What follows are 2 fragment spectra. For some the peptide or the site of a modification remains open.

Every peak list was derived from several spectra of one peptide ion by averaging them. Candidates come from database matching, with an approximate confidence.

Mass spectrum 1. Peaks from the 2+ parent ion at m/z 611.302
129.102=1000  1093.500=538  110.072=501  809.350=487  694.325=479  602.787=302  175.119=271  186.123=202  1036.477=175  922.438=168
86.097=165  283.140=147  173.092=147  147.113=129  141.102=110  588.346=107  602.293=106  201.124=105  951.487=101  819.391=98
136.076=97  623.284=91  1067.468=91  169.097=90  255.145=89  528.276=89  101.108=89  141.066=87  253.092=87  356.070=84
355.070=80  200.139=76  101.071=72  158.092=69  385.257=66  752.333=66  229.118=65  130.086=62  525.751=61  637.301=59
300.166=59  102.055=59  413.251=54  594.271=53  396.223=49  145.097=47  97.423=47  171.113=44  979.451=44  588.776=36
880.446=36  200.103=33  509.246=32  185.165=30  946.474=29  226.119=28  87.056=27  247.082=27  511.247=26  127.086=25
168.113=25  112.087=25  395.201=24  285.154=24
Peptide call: KGNLDANNY[Carbamidomethyl]R
Certainty: likely
Lower-ranked matches: KGNIDANNY[Carbamidomethyl]R [long shot]
Peak labels (first sequence): y9 at 1093.500; y6 at 809.350; y5 at 694.325; p-NH3 2+ at 602.787; y1 at 175.119; b2 at 186.123; y8 at 1036.477; y7 at 922.438; imm(L/I) at 86.097; b3-NH3 at 283.140; p-H2O 2+ at 602.293; internal LD-CO at 201.124; imm(Y) at 136.076; y4 at 623.284; b2-NH3 at 169.097; b5 at 528.276; a1 at 101.108; y1-NH3 at 158.092; a4 at 385.257; internal LD at 229.118; b3 at 300.166; b4 at 413.251; b4-NH3 at 396.223; y3 at 509.246; imm(N) at 87.056; b5-NH3 at 511.247; b2-H2O at 168.113; imm(R-NH3) at 112.087; y2 at 395.201; internal GNL at 285.154

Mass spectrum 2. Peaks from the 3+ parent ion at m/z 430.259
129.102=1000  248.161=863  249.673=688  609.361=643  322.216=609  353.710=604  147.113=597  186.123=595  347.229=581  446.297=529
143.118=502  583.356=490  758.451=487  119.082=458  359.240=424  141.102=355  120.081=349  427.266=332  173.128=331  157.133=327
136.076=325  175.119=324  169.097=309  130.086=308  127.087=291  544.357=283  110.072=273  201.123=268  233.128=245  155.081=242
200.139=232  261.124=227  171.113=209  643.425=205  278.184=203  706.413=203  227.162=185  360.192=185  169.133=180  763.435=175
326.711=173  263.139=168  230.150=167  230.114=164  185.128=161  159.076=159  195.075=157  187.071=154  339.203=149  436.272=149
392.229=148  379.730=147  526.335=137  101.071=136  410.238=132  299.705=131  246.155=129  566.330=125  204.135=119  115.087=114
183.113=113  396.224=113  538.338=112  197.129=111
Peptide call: [Carbamidomethyl]-GLKAVGPYVVTK
Certainty: toss-up
Lower-ranked matches: GLK[Carbamidomethyl]AVGPYVVTK [toss-up]
Peak labels (first sequence): y1-H2O at 129.102; y2 at 248.161; y5 at 609.361; y6 2+ at 353.710; y1 at 147.113; y3 at 347.229; y4 at 446.297; b6 at 583.356; b4 at 427.266; imm(Y) at 136.076; y1-NH3 at 130.086; a2 at 200.139; y6 at 706.413; internal PYV at 360.192; y7 at 763.435; y2-H2O at 230.150; b3-NH3 at 339.203; b5 at 526.335; b4-NH3 at 410.238; b6-NH3 at 566.330

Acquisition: Source organism: Escherichia coli. Ions fragmented via HCD.